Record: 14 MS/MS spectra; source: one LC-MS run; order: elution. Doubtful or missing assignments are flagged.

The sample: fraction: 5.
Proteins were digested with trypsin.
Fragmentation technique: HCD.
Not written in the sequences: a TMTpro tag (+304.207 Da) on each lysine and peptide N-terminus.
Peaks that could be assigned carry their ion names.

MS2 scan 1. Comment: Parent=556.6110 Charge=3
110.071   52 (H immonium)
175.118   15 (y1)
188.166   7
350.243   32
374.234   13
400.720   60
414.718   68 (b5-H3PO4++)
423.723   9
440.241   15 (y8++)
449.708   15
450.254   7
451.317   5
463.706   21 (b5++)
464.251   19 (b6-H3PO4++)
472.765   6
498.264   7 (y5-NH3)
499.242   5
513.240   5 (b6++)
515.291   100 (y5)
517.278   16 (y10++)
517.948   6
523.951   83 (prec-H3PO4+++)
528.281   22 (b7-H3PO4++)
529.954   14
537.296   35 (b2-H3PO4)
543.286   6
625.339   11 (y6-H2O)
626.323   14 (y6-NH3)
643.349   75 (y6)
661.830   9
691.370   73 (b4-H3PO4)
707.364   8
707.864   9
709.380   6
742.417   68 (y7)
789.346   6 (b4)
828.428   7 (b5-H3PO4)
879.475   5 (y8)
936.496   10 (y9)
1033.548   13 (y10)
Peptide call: S(ph)YPGHVQPATAR
Chance of being right: 99%

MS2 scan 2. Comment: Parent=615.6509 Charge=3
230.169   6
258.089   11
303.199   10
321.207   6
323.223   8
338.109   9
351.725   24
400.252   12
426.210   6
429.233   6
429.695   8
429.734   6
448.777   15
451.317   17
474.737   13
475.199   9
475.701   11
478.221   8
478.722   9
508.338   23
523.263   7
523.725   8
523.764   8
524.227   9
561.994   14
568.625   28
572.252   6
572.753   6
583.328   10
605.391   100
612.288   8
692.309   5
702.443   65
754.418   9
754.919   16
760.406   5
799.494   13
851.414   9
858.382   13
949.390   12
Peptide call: unknown

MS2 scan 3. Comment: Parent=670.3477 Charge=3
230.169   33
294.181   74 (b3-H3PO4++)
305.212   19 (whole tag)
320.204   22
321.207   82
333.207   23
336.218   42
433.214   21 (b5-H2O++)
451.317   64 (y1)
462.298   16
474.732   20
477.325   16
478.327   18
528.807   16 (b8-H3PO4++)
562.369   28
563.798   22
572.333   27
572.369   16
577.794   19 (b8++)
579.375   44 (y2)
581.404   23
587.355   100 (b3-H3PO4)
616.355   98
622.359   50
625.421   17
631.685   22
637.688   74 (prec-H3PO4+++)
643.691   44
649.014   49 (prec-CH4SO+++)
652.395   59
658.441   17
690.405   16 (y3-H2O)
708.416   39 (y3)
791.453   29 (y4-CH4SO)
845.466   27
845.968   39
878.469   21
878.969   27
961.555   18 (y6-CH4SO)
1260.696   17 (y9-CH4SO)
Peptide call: RGS(ph)PTTGLM(ox)EQK
Chance of being right: 95%

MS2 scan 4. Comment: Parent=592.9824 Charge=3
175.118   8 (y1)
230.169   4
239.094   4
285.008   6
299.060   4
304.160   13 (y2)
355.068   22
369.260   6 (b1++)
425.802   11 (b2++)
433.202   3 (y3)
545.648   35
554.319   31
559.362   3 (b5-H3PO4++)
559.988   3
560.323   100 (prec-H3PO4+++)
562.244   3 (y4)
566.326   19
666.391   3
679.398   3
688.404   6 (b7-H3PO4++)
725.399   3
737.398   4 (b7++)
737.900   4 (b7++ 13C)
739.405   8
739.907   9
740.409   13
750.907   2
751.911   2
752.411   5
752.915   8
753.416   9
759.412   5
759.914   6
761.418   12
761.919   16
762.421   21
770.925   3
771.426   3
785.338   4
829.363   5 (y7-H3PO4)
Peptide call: KLPTS(ph)EEER
Chance of being right: 75%
Could also be: KLPT(ph)SEEER (prob. 20%)
Too few site-determining ions to place the modification firmly.

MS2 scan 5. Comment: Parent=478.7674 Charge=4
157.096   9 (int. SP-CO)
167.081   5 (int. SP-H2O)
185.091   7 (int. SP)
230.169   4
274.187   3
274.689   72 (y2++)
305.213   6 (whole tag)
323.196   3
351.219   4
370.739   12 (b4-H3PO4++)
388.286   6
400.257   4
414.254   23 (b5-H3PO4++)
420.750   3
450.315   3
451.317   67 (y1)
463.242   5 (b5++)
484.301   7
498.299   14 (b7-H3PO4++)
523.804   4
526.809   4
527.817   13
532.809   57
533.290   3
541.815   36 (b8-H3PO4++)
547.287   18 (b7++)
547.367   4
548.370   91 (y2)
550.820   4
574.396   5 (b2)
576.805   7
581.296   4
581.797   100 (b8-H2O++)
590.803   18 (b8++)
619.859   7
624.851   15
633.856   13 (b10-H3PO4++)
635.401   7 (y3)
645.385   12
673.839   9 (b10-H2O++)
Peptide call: RLPS(ph)SPASPSPK
Chance of being right: 70%
Could also be: RLPSS(ph)PASPSPK (prob. 25%)
Too few site-determining ions to place the modification firmly.

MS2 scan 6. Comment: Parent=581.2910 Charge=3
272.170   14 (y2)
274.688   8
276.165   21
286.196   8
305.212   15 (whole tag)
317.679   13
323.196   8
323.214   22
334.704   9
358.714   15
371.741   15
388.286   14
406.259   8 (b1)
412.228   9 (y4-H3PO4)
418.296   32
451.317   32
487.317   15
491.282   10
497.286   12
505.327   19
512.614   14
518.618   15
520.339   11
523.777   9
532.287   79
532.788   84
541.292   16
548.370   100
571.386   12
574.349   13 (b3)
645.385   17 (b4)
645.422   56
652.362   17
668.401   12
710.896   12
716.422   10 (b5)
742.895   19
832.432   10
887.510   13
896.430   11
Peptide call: TPAAAAAM(ox)NLAS(ph)PR
Chance of being right: 80%

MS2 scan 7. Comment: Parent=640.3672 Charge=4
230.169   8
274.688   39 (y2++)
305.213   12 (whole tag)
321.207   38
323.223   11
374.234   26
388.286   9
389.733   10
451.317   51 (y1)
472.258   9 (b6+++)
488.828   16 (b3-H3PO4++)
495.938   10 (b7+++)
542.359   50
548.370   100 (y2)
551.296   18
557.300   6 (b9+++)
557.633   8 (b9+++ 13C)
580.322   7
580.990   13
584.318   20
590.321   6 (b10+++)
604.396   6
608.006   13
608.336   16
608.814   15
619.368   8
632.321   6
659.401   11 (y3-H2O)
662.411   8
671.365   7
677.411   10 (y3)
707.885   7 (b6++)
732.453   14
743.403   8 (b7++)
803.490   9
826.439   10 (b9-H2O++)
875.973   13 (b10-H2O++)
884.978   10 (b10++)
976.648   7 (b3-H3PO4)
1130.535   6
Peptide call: KRT(ph)PNEAPSVLEPK
Chance of being right: 95%

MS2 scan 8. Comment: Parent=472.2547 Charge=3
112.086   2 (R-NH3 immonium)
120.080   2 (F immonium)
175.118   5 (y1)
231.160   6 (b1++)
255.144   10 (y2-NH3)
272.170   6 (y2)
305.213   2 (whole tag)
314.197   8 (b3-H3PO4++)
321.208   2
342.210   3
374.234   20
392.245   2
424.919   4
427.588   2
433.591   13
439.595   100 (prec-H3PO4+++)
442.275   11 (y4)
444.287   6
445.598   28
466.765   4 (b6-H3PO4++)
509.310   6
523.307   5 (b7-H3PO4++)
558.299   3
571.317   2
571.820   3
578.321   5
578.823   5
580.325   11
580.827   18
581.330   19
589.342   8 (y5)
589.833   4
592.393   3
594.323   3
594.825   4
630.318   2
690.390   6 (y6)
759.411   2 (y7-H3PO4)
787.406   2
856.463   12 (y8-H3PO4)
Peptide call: RPS(ph)TFGIPR
Chance of being right: 99%

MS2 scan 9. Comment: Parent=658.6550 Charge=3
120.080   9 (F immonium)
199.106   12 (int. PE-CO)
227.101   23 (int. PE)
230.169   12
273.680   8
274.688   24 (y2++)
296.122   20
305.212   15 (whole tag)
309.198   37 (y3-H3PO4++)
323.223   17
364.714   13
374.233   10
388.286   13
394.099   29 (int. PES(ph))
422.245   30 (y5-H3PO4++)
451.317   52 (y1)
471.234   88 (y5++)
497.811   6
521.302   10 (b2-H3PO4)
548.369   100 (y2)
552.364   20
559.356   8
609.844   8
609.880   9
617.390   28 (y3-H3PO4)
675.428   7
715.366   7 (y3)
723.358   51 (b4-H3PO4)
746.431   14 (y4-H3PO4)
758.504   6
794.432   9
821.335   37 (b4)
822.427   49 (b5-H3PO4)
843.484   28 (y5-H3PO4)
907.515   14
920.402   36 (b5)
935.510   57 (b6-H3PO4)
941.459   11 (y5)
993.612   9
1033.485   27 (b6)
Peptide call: S(ph)FSDVLPES(ph)PK
Chance of being right: 60%
Could also be: SFS(ph)DVLPES(ph)PK (prob. 40%)
Too few site-determining ions to place the modification firmly.

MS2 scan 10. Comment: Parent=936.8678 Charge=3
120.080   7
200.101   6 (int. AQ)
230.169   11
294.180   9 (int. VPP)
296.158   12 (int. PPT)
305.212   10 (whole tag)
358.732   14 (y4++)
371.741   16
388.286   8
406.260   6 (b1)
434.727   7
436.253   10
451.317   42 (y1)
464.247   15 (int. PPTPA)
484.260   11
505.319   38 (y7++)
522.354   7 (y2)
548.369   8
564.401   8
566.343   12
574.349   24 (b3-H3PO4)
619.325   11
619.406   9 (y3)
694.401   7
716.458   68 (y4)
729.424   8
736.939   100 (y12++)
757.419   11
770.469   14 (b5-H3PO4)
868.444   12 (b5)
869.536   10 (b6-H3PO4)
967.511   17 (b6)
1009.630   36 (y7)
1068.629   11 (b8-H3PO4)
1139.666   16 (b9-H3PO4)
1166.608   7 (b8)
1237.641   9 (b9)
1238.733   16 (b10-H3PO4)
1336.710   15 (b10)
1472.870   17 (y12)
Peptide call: TVS(ph)PVVAQAVPPTPAPPVPPAK
Chance of being right: 90%

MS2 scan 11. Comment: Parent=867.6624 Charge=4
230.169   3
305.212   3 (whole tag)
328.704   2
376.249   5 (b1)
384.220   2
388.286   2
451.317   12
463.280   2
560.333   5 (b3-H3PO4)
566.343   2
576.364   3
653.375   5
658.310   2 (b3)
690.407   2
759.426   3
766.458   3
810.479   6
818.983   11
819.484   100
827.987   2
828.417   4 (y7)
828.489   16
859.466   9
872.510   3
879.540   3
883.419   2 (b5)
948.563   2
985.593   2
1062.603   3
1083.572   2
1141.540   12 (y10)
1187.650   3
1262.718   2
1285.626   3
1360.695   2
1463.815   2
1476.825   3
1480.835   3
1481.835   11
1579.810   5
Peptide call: ATT(ph)PQLTDVSEDLDQQSLPSEPEEALNR
Chance of being right: 45%
Could also be: AT(ph)TPQLTDVSEDLDQQSLPSEPEEALNR (prob. 10%)
Too few site-determining ions to place the modification firmly.

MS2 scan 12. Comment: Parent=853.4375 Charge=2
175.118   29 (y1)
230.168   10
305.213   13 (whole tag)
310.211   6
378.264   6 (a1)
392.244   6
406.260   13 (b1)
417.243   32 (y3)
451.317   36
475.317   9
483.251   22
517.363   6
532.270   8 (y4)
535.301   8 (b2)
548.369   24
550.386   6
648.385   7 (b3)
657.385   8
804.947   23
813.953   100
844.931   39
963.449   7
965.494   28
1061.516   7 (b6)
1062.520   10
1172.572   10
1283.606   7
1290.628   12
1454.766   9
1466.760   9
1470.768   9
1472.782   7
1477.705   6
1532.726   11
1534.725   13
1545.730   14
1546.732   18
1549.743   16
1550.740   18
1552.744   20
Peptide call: TELY(ph)AVIDIER
Chance of being right: 99%

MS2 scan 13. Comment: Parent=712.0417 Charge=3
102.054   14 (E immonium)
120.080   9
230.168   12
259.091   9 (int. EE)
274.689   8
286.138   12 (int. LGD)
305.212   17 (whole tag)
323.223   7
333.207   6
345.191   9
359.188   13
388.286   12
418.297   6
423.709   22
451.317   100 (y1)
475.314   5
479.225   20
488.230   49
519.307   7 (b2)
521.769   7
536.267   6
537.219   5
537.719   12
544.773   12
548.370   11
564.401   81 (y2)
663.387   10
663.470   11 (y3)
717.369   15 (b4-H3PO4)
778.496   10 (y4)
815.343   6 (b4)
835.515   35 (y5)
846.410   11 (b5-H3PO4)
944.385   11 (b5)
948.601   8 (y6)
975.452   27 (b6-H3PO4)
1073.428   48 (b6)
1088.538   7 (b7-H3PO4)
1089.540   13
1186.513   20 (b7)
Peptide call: DVS(ph)EEELLGDVLK
Chance of being right: 99%

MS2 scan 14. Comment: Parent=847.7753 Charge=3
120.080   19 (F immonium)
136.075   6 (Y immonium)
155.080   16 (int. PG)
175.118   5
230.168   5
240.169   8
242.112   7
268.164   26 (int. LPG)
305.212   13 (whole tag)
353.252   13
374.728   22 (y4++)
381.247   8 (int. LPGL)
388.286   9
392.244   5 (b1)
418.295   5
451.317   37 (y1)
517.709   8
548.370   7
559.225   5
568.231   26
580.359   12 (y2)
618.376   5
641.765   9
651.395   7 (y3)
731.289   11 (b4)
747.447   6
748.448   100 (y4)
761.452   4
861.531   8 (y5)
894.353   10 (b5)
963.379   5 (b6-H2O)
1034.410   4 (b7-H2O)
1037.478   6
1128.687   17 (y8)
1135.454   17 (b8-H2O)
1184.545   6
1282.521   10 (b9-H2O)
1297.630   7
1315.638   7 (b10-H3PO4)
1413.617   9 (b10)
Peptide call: SS(ph)GDYSATFLPGLIPAEK
Chance of being right: 80%
Could also be: SSGDY(ph)SATFLPGLIPAEK (prob. 10%)
Too few site-determining ions to place the modification firmly.